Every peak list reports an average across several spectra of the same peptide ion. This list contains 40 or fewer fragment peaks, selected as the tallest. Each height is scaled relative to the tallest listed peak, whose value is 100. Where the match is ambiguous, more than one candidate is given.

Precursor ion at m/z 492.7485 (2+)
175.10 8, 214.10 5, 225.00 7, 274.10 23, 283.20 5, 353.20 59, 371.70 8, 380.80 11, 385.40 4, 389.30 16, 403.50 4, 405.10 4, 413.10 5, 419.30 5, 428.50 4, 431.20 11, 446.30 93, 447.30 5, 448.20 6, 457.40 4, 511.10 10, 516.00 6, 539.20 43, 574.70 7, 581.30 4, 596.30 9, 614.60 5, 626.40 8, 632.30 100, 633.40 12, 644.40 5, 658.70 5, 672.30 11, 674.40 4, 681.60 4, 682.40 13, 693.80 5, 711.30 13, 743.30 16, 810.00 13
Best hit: Q[Gln->pyro-Glu]LQWGDVR 99%
Explained intensity: 71%; Bond coverage: 6 of 7; Order not shown by the fragments: Q1-L2
Interpreted peaks: [(632.30, "y5"), (446.30, "y4"), (353.20, "b3"), (539.20, "b4"), (274.10, "y2"), (389.30, "y3"), (743.30, "y6-NH3"), (711.30, "b6"), (633.40, "y5 isotope"), (380.80, "y6²⁺"), (596.30, "b5"), (175.10, "y1"), (225.00, "b2"), (447.30, "y4 isotope")]

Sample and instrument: Organism(s): Schizosaccharomyces pombe. Precursor fragmentation: CID. Fragment m/z values are accurate only to about 0.5.